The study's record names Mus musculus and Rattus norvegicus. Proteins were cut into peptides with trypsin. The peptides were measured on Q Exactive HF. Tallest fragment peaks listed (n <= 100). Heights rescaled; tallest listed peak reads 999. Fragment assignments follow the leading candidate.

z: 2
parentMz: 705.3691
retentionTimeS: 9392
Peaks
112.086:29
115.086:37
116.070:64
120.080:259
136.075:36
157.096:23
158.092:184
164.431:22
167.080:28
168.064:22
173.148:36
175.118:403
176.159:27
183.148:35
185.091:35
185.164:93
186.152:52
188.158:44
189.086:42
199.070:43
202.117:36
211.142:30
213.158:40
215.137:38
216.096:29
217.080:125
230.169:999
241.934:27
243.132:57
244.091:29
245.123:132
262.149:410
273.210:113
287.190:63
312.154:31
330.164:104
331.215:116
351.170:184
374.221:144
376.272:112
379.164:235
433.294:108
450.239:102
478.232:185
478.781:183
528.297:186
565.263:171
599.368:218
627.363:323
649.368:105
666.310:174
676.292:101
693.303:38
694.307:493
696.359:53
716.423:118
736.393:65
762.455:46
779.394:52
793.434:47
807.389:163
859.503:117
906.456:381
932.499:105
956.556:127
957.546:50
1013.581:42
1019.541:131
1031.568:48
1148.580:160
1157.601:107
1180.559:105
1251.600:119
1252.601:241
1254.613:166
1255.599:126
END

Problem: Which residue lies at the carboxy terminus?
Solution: Arginine [R].

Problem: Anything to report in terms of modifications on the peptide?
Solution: Yes, specifically a TMT 6/10/11-plex tag on the N-terminus and methylthio (MMTS) blocking on C1.

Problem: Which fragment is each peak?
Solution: y1 175.12; y2 262.15; y6 716.42; y8 932.50; y9 1031.57; b1 379.16; b2 478.23; b3 565.26; b4 694.31; b5 807.39; b6 906.46; b7 1019.54; b8 1148.58; y1-NH3 158.09; y2-NH3 245.12; b4-H2O 676.29; a1 351.17; a2 450.24; a4 666.31; a5 779.39; prec-H2O++ 696.36; int. SEL-H2O 312.15; int. SEL 330.16; immonium R-NH3 112.09; whole tag 230.17

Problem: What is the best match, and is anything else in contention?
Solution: [TMT6plex]-C[Methylthio]VSELVIESR, probability 99%